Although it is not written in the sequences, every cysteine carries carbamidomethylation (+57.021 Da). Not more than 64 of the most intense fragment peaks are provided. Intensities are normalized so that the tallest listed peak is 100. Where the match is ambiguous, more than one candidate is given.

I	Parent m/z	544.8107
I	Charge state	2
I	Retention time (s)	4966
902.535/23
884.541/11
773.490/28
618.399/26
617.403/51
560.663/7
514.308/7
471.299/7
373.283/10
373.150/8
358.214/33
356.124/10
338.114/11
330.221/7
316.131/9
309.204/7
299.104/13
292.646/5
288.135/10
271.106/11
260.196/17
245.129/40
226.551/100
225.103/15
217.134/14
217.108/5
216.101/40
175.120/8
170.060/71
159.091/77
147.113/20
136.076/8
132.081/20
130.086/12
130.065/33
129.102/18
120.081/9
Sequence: WEGVPFILK, very high
Elemental formula: C55H81N11O12; Monoisotopic mass: 1087.6066 Da; Explained intensity: 44%; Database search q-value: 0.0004; Measured neutral mass: 1087.607 Da
Assignments:
120.081: F immonium
129.102: y1-H2O
130.086: y1-NH3
147.113: y1
159.091: W immonium
260.196: y2
288.135: a2
309.204: y5^2+
316.131: b2
358.214: PFI internal
373.150: b3
373.283: y3
471.299: PFIL internal
617.403: y5
773.490: y7
884.541: y8-H2O
902.535: y8

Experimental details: Sample from Fomitopsis pinicola. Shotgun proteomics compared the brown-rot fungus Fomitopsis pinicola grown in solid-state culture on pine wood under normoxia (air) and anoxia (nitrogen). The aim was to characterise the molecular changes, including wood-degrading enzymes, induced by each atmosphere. Protease: trypsin. Instrument: Orbitrap Exploris 480.